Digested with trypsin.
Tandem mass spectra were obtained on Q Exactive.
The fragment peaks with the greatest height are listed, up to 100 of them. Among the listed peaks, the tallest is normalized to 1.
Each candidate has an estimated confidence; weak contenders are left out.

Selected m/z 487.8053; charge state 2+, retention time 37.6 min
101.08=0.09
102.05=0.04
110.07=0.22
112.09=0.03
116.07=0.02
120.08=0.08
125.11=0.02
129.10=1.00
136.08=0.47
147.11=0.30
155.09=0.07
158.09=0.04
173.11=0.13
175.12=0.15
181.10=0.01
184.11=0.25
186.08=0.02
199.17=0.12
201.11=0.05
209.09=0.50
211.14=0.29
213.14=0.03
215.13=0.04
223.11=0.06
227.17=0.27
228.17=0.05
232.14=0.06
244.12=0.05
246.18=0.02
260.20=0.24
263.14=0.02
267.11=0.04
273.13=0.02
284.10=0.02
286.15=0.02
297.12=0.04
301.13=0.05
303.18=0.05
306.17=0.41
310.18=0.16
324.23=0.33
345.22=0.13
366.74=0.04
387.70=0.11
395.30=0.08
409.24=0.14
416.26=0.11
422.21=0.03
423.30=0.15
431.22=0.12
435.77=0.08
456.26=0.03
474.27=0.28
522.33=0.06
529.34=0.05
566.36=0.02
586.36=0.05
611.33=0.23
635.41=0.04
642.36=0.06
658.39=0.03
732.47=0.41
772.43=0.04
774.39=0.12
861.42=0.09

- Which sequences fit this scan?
  NKPLIVYK [0.99]

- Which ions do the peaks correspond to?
  129.10: y1-18; 136.08: Imm-Y; 147.11: y1; 310.18: y2; 366.74: y6^2; 409.24: y3; 522.33: y4; 635.41: y5; 732.47: y6
Apparently also in the isolation window: LSYHEIGR [z=2] - 175.12: y1; 232.14: y2; 345.22: y3; 474.27: y4; 611.33: y5; 774.39: y6; 861.42: y7